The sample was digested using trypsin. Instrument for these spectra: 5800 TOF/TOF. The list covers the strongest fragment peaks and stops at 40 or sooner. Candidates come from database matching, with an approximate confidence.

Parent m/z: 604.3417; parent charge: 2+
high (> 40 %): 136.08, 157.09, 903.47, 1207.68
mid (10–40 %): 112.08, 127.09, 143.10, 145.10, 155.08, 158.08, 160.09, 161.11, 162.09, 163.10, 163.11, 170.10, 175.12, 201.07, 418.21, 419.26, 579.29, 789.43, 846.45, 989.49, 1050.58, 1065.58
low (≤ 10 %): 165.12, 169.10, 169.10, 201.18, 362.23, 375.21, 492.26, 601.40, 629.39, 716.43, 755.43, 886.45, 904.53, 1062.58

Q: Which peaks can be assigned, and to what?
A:
* 175.12 = y1 +R
* 492.26 = y4 +GPY
* 579.29 = y5 +S
* 789.43 = y7 +PL
* 846.45 = y8 +G
* 362.23 = b1 +[+304.2054]-G
* 419.26 = b2 +G
* 629.39 = b4 +PL
* 716.43 = b5 +S
* 418.21 = y3-NH3
* 755.43 = b6-H2O
* 601.40 = a4
* 1207.68 = prec
* 136.08 = imm Y

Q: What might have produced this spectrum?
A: [+304.2054]-GGPLSGPYR
Conf.: very high